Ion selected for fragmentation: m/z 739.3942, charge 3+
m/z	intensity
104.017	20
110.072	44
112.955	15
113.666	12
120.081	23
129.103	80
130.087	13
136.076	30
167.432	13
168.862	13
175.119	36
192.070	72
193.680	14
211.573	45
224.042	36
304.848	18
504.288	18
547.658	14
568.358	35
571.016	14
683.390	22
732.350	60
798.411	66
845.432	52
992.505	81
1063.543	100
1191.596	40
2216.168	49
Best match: RIQAVDDKVQAFLALDEER - 0.99
Elemental formula: C96H158N28O32; Theoretical neutral mass: 2215.1597 Da; Mass error: +0.5 ppm; Backbone bonds with an ion: 9 of 18; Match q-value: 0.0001; Neutral mass: 2215.161 Da
Annotated peaks:
104.017	20	?
110.072	44	?
112.955	15	?
113.666	12	?
120.081	23	F immonium
129.103	80	?
130.087	13	?
136.076	30	?
167.432	13	?
168.862	13	?
175.119	36	y1+
192.070	72	?
193.680	14	?
211.573	45	?
224.042	36	?
304.848	18	?
504.288	18	b9-H2O++
547.658	14	?
568.358	35	b5+
571.016	14	?
683.390	22	b6+
732.350	60	y6+
798.411	66	b7+
845.432	52	y7+
992.505	81	y8+
1063.543	100	y9+
1191.596	40	y10+
2216.168	49	p+

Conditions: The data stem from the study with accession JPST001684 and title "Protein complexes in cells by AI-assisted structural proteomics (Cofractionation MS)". Sample from Bacillus subtilis subsp. subtilis str. 168. Recorded for this sample: strain: 168. Protease: trypsin. The mass spectrometer used for acquisition was Q Exactive.